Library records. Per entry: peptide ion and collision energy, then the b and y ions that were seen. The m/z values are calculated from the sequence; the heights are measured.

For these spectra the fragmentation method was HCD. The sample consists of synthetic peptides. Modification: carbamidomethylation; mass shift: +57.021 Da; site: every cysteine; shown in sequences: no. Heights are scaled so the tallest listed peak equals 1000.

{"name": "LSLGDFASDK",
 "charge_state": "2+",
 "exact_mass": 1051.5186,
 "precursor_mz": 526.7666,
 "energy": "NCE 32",
 "mz": [147.113, 201.123, 262.140, 349.172, 420.209, 426.709, 470.225, 567.277, 682.304, 739.326, 852.410, 939.442],
 "rel": [100, 460, 50, 230, 150, 100, 10, 250, 170, 1000, 820, 740],
 "assignment": ["y1", "b2", "y2", "y3", "y4", "y8++", "y9++", "y5", "y6", "y7", "y8", "y9"]}

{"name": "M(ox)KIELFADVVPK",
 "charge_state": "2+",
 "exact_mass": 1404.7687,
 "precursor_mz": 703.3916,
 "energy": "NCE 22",
 "mz": [147.113, 244.166, 276.138, 343.234, 389.222, 442.302, 482.744, 518.264, 532.278, 557.329, 581.812, 628.366, 630.339, 631.348, 775.435, 778.417, 849.454, 888.519, 964.481, 1017.562, 1063.549, 1130.646, 1162.618],
 "rel": [20, 1000, 320, 130, 290, 190, 20, 120, 30, 60, 30, 110, 20, 150, 200, 60, 30, 120, 160, 340, 90, 270, 520],
 "assignment": ["y1", "y2", "b2", "y3", "b3", "y4", "b8++", "b4", "b9++", "y5", "b10++", "y6", "b11++", "b5", "y7", "b6", "b7", "y8", "b8", "y9", "b9", "y10", "b10"]}

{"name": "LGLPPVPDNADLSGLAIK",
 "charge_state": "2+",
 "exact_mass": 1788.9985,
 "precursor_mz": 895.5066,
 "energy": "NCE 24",
 "mz": [284.197, 381.250, 577.371, 753.912, 810.454, 1213.642, 1409.763, 1506.816],
 "rel": [10, 20, 110, 1000, 30, 150, 40, 20],
 "assignment": ["b3", "b4", "b6", "y15++", "y16++", "y12", "y14", "y15"]}